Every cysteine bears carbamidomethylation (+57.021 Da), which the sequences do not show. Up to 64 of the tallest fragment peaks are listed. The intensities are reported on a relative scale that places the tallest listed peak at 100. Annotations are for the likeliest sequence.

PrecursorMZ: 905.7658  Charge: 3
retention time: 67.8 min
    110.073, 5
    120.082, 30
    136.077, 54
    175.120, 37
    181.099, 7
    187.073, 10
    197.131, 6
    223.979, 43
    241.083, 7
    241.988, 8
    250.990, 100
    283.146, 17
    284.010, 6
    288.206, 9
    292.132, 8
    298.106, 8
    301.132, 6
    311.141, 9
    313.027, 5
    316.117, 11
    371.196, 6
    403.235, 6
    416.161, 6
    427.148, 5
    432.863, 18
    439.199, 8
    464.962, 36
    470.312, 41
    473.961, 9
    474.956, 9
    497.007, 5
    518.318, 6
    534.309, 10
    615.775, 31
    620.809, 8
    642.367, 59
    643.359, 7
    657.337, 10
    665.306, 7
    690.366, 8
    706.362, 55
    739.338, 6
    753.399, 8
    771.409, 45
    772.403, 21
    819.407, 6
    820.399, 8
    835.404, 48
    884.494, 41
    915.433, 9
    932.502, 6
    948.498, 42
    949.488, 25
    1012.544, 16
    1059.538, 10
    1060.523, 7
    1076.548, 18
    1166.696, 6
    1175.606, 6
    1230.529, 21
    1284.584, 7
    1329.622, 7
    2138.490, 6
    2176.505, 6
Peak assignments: 175.120 = y_1 | 288.206 = y_2 | 534.309 = y_4 | 706.362 = y_6 | 835.404 = y_7 | 948.498 = y_8 | 1076.548 = y_9 | 657.337 = b_5 | 915.433 = b_7 | 1230.529 = b_10 | 615.775 = b_10^2 | 1329.622 = b_11 | 665.306 = b_11^2 | 470.312 = y_4-CH4SO | 642.367 = y_6-CH4SO | 771.409 = y_7-CH4SO | 884.494 = y_8-CH4SO | 1012.544 = y_9-CH4SO | 1059.538 = y_9-NH3 | 298.106 = int EEG-H2O | 316.117 = int EEG | 371.196 = int QLE | 416.161 = int DYH | 439.199 = int FYQ | 110.073 = immonium H | 120.082 = immonium F | 136.077 = immonium Y
Match: KDYHIEEGEEVFYQLEGDM[Oxidation]VLR (confidence 0.99)
Precursor mass error: +8.2 ppm; Intensity explained: 58%; Protein match: 3-hydroxyanthranilate 3,4-dioxygenase (HAAO, P46952); Location: 44-65; Organism: Homo sapiens; Measured neutral mass: 2714.276 Da; Stretches of unproven order: K1-I5, G8-E10, F12-Y13, G17-D18, M19-V20

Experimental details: The origin of the sample is Homo sapiens. Enzyme: trypsin. Dissociation method: HCD.